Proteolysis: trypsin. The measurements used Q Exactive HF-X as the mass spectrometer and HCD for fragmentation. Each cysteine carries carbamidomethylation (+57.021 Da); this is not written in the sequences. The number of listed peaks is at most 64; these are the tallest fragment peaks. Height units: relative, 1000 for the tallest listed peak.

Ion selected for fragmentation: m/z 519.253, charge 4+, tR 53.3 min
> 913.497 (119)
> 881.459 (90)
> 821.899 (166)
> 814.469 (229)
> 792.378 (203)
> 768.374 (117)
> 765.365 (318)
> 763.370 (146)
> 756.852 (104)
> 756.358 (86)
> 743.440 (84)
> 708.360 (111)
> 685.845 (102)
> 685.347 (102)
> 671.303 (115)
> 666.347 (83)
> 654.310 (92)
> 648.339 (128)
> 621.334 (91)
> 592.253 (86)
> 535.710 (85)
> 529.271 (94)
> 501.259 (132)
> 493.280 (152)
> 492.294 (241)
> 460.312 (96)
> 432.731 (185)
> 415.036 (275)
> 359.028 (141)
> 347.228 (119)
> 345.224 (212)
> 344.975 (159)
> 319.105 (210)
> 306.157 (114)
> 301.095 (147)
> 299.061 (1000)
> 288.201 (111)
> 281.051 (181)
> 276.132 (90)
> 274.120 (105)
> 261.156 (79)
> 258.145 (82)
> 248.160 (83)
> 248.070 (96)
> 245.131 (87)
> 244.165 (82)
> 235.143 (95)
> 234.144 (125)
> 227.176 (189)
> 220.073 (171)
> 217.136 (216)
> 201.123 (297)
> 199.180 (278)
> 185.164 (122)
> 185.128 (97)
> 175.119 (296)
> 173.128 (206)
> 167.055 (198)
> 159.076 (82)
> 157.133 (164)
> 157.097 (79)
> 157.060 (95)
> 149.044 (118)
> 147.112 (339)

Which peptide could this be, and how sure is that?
{"CSAIICMSHTGTTGHLLSK": "firm"}

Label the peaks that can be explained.
y1 147.112, y2 234.144, y3 347.228, y4 460.312, y13++ 685.347, y14++ 765.365, y15++ 821.899, b2 248.070, b3 319.105, y14-H2O++ 756.358, y14-NH3++ 756.852, b3-H2O 301.095, a2 220.073, y13++ isotope 685.845